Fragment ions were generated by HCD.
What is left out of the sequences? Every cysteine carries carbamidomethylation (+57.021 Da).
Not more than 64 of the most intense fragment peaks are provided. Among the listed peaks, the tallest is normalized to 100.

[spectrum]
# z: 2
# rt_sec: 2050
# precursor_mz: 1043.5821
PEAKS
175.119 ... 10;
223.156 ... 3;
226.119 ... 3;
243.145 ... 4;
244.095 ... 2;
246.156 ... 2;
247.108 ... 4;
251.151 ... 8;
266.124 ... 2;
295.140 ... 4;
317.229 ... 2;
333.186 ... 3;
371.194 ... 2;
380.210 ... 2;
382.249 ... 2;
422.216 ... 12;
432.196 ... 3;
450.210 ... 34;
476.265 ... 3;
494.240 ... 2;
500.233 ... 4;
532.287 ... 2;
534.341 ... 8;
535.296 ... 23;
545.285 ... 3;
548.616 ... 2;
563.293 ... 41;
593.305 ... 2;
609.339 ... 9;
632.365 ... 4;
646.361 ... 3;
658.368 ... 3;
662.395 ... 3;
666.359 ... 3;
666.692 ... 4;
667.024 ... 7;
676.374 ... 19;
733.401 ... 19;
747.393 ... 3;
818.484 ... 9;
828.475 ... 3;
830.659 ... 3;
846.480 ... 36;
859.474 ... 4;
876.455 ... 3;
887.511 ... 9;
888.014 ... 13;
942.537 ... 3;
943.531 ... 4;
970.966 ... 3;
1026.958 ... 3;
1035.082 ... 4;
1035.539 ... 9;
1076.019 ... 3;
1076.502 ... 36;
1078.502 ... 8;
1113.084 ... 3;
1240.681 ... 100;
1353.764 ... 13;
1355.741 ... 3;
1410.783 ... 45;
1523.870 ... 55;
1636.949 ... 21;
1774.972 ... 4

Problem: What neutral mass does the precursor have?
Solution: 2085.150 Da, which is the difference m/z − 1.00728 multiplied by 2.

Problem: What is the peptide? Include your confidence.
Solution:
#1 SPQHILGLPVGQHIYLSAR: almost certain, 99%

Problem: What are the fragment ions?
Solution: y1 +R 175.119; y2 +A 246.156; y3 +S 333.186; y5 +YL 609.339; y7 +HI 859.474; y11 1240.681; y12 +L 1353.764; y13 +G 1410.783; y14 +L 1523.870; y15 +I 1636.949; y16^2 +H 887.511; b4 450.210; b5 +I 563.293; b6 +L 676.374; b7 +G 733.401; b8 +L 846.480; b9 +P 943.531; y17-H2O^2 942.537; b3-H2O 295.140; b4-H2O 432.196; b5-H2O 545.285; b6-H2O 658.368; b8-H2O 828.475; a4 422.216; a5 535.296; a8 818.484; p-NH3^2 1035.082; int HI-CO 223.156; int PQ 226.119; int HI 251.151; int QH 266.124; int PQHI 476.265; y16^2 isotope 888.014